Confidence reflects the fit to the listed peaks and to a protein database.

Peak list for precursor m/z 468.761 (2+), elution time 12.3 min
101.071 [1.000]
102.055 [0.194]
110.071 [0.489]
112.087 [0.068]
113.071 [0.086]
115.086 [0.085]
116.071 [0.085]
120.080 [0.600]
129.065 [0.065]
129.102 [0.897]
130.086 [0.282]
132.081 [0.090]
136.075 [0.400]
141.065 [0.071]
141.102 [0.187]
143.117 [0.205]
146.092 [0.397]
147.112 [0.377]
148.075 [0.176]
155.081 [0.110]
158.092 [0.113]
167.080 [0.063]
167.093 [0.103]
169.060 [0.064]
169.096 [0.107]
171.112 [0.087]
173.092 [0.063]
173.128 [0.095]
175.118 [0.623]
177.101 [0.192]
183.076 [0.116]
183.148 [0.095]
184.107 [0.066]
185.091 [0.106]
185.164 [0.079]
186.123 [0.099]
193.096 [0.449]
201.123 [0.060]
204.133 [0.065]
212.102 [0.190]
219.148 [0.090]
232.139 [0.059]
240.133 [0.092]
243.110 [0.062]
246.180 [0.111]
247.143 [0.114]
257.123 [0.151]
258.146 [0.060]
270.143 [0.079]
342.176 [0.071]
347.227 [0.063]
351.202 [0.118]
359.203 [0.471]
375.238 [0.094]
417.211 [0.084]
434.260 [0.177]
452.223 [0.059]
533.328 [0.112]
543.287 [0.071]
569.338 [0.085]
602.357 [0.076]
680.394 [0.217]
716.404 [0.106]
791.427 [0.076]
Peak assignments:
* 101.071 = a1
* 120.080 = immonium F
* 129.065 = b1
* 129.102 = y1-H2O
* 130.086 = y1-NH3
* 147.112 = y1
* 246.180 = y2
* 257.123 = b2
* 347.227 = y3
* 434.260 = y4
* 533.328 = y5
* 680.394 = y6
* 791.427 = y7-NH3
Call: (cam)-AQFVSTVK, probability 90%
PTMs: carbamidomethylation on the N-terminus
Chemical formula: C42H69N11O13
Intensity explained: 36%
Bonds covered: 7 of 7
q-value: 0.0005
Residues whose order the peaks leave open: none

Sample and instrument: Proteolytic enzyme: trypsin. Mass spectrometer: Q Exactive HF. Fragmentation method: HCD.